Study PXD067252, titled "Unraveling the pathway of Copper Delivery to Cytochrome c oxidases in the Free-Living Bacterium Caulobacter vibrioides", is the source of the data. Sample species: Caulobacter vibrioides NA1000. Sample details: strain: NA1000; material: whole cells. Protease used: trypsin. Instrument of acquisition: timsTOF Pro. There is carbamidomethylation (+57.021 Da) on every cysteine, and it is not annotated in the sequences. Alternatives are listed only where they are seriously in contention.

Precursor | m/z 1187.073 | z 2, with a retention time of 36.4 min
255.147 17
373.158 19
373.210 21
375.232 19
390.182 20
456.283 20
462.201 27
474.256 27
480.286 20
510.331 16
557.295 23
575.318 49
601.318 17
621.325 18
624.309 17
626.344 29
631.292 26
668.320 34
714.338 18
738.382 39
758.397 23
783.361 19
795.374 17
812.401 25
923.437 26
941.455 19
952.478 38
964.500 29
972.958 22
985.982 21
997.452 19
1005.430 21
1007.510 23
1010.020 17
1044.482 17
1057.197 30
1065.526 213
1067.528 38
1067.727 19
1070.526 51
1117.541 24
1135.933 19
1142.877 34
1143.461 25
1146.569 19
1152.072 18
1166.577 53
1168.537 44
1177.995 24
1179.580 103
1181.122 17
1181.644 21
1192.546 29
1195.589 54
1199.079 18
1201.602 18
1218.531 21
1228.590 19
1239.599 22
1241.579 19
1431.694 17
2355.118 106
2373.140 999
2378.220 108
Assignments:
375.232  y3
575.318  y5
738.382  y6
795.374  b7
923.437  b8
1065.526  y9
1166.577  y10
2373.140  parent
Ranking: {"AYATLM(+15.99)QQNGLTPETYEASLR": "highly likely"}
PTMs: oxidation on M6
Chemical formula: C102H161N27O36S
Explained intensity: 47%
Protein: Parvulin-like PPIase (CCNA_01971, A0A0H3C975)
Protein positions: 143-163
Observed mass: 2372.131 Da
Residues whose order the peaks leave open: A1-Q7, N9-L11, P13-T15, E17-A18, S19-R21